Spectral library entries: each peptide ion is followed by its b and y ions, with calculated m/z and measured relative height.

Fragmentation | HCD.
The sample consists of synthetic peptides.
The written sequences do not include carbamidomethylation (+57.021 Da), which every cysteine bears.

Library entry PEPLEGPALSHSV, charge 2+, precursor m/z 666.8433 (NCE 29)
205.118 [3] y2;
227.103 [46] b2;
324.155 [5] b3;
342.177 [8] y3;
355.695 [1] y7^2;
429.209 [10] y4;
437.239 [5] b4;
448.727 [1] y9^2;
505.269 [2] y10^2;
542.293 [5] y5;
553.796 [100] y11^2;
564.788 [2] b11^2;
566.282 [6] b5;
608.304 [3] b12^2;
613.330 [1] y6;
618.317 [2] y12^2;
623.304 [2] b6;
710.383 [13] y7;
767.405 [34] y8;
791.393 [1] b8;
896.447 [26] y9;
904.477 [2] b9;
991.509 [3] b10;
1009.531 [10] y10;
1106.584 [58] y11;
1128.568 [1] b11;
1235.627 [1] y12

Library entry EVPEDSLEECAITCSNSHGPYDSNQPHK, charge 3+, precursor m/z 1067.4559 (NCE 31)
229.118 [27] b2;
381.224 [64] y3;
710.358 [44] y6;
864.363 [19] y15^2;
914.887 [72] y16^2;
971.429 [46] y17^2;
1006.948 [37] y18^2;
1085.501 [31] y9;
1086.963 [41] y19^2;
1142.522 [75] y10;
1151.484 [57] y20^2;
1216.005 [100] y21^2;
1272.547 [40] y22^2;
1316.064 [35] y23^2;
1373.577 [36] y24^2;
1486.625 [44] y26^2

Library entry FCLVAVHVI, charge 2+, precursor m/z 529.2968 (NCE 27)
132.102 [13] y1;
231.170 [6] y2;
308.106 [100] b2;
368.229 [34] y3;
414.215 [27] b7^2;
421.190 [26] b3;
455.763 [17] y8^2;
463.749 [5] b8^2;
467.298 [16] y4;
538.335 [36] y5;
591.296 [6] b5;
637.403 [62] y6;
750.487 [92] y7;
827.423 [9] b7;
910.518 [20] y8

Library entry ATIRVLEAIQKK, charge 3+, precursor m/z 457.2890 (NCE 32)
147.113 [100] y1;
173.092 [24] b2;
221.642 [8] b4^2;
258.679 [10] y4^2;
271.176 [6] b5^2;
275.208 [39] y2;
294.197 [9] y5^2;
403.266 [24] y3;
442.277 [38] b4;
516.350 [21] y4;
541.346 [44] b5;
542.846 [20] y9^2;
587.388 [41] y5;
599.388 [85] y10^2;
649.911 [68] y11^2;
654.430 [31] b6;
716.430 [29] y6;
783.472 [61] b7;
829.514 [8] y7;
854.509 [25] b8